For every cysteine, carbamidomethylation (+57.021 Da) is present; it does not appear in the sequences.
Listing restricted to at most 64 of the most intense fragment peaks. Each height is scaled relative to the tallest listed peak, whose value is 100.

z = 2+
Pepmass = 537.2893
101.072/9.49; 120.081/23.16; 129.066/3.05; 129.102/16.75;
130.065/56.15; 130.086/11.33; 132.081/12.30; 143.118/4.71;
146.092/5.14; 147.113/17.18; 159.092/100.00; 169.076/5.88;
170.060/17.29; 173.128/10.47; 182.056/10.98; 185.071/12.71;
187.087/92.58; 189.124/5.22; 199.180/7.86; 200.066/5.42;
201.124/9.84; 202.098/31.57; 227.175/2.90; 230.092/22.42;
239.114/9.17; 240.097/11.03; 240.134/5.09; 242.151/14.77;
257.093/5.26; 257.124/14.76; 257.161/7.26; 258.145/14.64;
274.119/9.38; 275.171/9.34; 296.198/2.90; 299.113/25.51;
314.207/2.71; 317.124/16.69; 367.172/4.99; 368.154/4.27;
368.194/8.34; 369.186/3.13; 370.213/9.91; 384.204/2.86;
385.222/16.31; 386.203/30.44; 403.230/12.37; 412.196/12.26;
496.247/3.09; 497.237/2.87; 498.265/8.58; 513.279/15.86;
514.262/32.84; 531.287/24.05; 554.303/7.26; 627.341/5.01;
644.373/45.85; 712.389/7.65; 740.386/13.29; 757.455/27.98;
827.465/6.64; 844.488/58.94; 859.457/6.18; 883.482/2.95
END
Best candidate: [+43.0058]-WSLLQQQK (prob. 90%)
Modifications: carbamylation on the N-terminus
Mass error: -2.3 ppm
Intensity explained: 63%
Bond coverage: 7 of 7
Protein's organism: Homo sapiens
Residues whose order the peaks leave open: none
Identified fragments: 101.07 Imm-Q; 129.10 y1-H2O; 130.09 y1-NH3; 147.11 y1; 159.09 Imm-W; 173.13 internal SL-CO; 199.18 internal LL-CO; 201.12 internal SL; 202.10 a1; 227.18 internal LL; 230.09 b1; 242.15 internal LQ; 257.12 internal QQ; 257.16 y2-H2O; 258.15 y2-NH3; 275.17 y2; 296.20 internal SLL-H2O; 299.11 b2-H2O; 314.21 internal SLL; 317.12 b2; 385.22 y3-H2O; 386.20 y3-NH3; 403.23 y3; 412.20 b3-H2O; 498.27 internal LQQQ; 513.28 y4-H2O; 514.26 y4-NH3; 531.29 y4; 627.34 y5-NH3; 644.37 y5; 757.46 y6; 827.47 y7-NH3; 844.49 y7

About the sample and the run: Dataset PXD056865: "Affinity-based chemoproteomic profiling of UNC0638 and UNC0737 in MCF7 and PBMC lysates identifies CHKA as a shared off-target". Origin (species): Homo sapiens. Sample details: strain: MCF7; material: whole cell lysate; extract: affinity pull-down on immobilised UNC0965 (biotinylated UNC0638). Digestion protease: trypsin. The peptides were measured on Q Exactive. Processing: isotope clusters collapsed and converted to charge 1; other peaks left as measured.